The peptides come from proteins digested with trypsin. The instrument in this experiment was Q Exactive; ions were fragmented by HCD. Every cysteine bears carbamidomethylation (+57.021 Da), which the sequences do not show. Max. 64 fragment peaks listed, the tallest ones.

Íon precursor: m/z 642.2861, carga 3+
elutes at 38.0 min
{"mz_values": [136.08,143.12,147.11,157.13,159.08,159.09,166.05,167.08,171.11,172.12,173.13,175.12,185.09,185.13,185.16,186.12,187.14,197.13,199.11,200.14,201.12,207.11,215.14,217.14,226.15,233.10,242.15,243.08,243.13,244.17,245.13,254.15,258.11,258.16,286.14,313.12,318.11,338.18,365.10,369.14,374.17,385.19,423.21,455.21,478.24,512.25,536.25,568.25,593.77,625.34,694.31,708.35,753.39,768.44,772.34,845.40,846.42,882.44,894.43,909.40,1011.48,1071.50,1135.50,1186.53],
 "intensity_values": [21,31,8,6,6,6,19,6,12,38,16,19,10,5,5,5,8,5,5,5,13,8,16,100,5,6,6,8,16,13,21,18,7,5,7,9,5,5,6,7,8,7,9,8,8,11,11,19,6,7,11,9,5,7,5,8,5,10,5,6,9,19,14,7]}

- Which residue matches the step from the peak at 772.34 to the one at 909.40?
  The gap amounts to 137.06; the matching residue is histidine (H) at residue mass 137.06.

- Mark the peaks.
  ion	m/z
immonium Y	136.08
immonium W	159.09
y1	175.12
a2	217.14
b2	245.13
internal GID	286.14
internal EMG	318.11
y2	338.18
b3	374.17
y6-CH4SO++	423.21
y6++	455.21
y8-CH4SO++	536.25
y8++	568.25
y5-CH4SO	708.35
y5	772.34
y6-CH4SO	845.40
y6	909.40
y8-CH4SO	1071.50
y8	1135.50
y9-CH4SO	1186.53

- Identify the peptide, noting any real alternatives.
  MIEMGIDPEHM[Oxidation]TWYR
Conf.: 0.99
Close rivals: none in contention
Likely interfering peptide: ASIEEQLKAFM[Oxidation]/2 at m/z 641.82, with b2 159.08, y1 166.05, y2 313.12, y4 512.25, y5 625.34, y6 753.39, y7 882.44, y8 1011.48